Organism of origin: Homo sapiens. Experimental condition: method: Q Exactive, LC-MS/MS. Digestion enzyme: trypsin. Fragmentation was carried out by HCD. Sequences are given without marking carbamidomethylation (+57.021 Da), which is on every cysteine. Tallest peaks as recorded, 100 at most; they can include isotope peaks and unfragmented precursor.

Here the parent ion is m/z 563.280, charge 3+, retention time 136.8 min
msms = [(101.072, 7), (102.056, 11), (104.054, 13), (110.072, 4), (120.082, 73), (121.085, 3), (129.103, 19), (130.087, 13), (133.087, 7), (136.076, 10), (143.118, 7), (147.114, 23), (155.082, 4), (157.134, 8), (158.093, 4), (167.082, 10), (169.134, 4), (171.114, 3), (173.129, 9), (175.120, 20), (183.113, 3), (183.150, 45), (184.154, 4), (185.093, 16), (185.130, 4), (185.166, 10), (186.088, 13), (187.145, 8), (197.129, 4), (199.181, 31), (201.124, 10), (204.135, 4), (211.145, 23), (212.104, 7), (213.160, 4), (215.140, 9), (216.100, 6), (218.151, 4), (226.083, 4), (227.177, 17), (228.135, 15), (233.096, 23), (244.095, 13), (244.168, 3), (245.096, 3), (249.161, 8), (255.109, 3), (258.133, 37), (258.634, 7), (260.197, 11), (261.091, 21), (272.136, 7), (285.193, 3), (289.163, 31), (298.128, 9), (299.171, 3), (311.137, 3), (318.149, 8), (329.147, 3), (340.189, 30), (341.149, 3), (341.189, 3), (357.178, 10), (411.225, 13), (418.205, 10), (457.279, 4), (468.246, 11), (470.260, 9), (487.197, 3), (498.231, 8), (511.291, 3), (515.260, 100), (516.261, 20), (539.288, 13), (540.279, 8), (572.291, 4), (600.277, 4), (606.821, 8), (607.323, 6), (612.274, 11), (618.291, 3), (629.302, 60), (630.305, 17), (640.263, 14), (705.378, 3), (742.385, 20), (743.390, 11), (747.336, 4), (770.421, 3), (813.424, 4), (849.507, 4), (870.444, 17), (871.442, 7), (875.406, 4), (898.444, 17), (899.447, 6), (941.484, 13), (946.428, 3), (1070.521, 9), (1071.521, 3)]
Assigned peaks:
  175.120 y1
  289.163 y2
  418.205 y3
  515.260 y4
  258.133 y4^2
  629.302 y5
  742.385 y6
  813.424 y7
  870.444 y8
  941.484 y9
  1070.521 y10
  261.091 b2
  618.291 b5
  747.336 b6
  875.406 b8
  946.428 b9
  158.093 y1-NH3
  272.136 y2-NH3
  498.231 y4-NH3
  612.274 y5-NH3
  487.197 b4-H2O
  102.056 a1
  233.096 a2
  157.134 internal-AI-CO
  183.150 internal-PI-CO
  185.130 internal-AI
  211.145 internal-PI
  212.104 internal-NP
  216.100 internal-EN-CO
  226.083 internal-EN-H2O
  228.135 internal-IN
  244.095 internal-EN
  299.171 internal-AIN
  329.147 internal-EAGA
  340.189 internal-PIE
  341.149 internal-NPE
  411.225 internal-PIEA
  468.246 internal-PIEAG
  104.054 imm. M
  120.082 imm. F
  121.085 imm. F 13C
  184.154 internal-PI-CO 13C
  245.096 internal-EN 13C
  258.634 y4^2 13C
  341.189 internal-PIE 13C
  516.261 y4 13C
  630.305 y5 13C
  743.390 y6 13C
  871.442 y8 13C
  1071.521 y10 13C
ID: EMFPIEAGAINPENR
Reliability: very strong, 99%
Could also be: none close
Molecular formula: C73H114N20O24S
Share of listed intensity explained: 65%
Measured neutral mass: 1686.818 Da
Order not shown by the fragments: E1-M2, F3-I5